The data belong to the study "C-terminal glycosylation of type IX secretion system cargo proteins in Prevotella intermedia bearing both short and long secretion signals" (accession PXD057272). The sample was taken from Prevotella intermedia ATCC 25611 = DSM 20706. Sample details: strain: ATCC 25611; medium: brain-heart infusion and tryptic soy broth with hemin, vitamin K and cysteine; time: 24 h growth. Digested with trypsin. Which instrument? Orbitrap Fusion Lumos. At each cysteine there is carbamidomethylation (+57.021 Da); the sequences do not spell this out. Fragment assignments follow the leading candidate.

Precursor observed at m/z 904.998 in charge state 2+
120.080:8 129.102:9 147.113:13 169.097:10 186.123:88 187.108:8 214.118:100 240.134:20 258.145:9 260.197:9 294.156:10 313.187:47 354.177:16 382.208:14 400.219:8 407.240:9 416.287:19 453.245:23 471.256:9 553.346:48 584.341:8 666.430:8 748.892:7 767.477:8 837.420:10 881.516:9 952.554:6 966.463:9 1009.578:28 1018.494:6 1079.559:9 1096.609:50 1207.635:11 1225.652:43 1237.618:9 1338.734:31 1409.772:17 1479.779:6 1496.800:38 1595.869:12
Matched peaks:
- y_1-H2O+, 129.102
- y_1+, 147.113
- internal VS-H2O, 169.097
- a_2+, 186.123
- internal VS, 187.108
- b_2+, 214.118
- internal VSA-H2O, 240.134
- internal VSA, 258.145
- y_2+, 260.197
- internal HGV, 294.156
- b_3+, 313.187
- b_4-H2O+, 382.208
- b_4+, 400.219
- internal IHGV, 407.240
- y_4+, 416.287
- b_5-H2O+, 453.245
- b_5+, 471.256
- y_5+, 553.346
- b_6+, 584.341
- y_6+, 666.430
- y_7+, 767.477
- y_8+, 881.516
- y_9+, 952.554
- y_10+, 1009.578
- y_11+, 1096.609
- y_12-H2O+, 1207.635
- y_12+, 1225.652
- y_13+, 1338.734
- y_14+, 1409.772
- y_15-NH3+, 1479.779
- y_15+, 1496.800
- y_16+, 1595.869
Putative IDs:
1) NVVSALQ[Deamidated]SGANTIHGVLK (prob. 0.99)
PTMs: deamidation on Q7
Monoisotopic mass: 1807.9792 Da
Share of listed intensity explained: 91%
Neutral mass: 1807.981 Da
Residues the ladder does not order: N1-V2, G15-V16